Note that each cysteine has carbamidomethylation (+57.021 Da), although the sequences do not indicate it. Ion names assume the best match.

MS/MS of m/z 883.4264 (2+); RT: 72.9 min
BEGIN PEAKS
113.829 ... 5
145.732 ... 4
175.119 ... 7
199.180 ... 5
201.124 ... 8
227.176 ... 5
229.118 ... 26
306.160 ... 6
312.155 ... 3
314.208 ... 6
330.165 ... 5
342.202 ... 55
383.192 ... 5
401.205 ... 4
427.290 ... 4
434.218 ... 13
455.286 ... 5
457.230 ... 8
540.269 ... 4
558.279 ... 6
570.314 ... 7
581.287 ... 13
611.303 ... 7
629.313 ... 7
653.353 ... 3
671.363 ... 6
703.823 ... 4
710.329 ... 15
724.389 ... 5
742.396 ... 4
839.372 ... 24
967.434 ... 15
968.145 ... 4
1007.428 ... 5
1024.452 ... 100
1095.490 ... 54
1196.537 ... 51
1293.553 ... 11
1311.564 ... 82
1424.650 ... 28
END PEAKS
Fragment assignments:
m/z 1024.45: y(9)
m/z 1311.56: y(12)
m/z 342.20: b(3)
m/z 1095.49: y(10)
m/z 1196.54: y(11)
m/z 1424.65: y(13)
m/z 229.12: b(2)
m/z 839.37: y(7)
m/z 967.43: y(8)
m/z 710.33: y(6)
m/z 581.29: y(5)
m/z 434.22: y(4)
m/z 1293.55: y(12)-H2O
m/z 457.23: int. DILD
m/z 201.12: a(2)
m/z 175.12: y(1)
m/z 570.31: b(5)
m/z 306.16: y(2)
m/z 671.36: b(6)
m/z 314.21: a(3)
m/z 199.18: int. IL-CO
m/z 330.17: int. LDT
m/z 455.29: b(4)
m/z 1007.43: y(9)-NH3
m/z 227.18: int. IL
m/z 724.39: b(7)-H2O
m/z 742.40: b(7)
m/z 427.29: a(4)
m/z 703.82: y(13)-H2O^2+
m/z 401.21: int. LDTA
m/z 653.35: b(6)-H2O
m/z 312.16: int. LDT-H2O
Sequences that fit: {"LDILDTAGQEEFGAMR": "confident, 99%"}
Modifications: none
Calculated monoisotopic mass: 1764.8352 Da
Order not shown by the fragments: L1-D2, G13-A14

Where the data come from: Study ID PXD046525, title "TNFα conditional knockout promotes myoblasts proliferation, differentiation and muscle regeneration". Sample species: Mus musculus. Recorded for this sample: material: primary myoblasts; genotype: floxed control (Tnf flox); time: 2 days differentiation; extract: nuclear protein fraction. Digestion: trypsin. Recorded with HCD fragmentation (instrument: Orbitrap Exploris 480).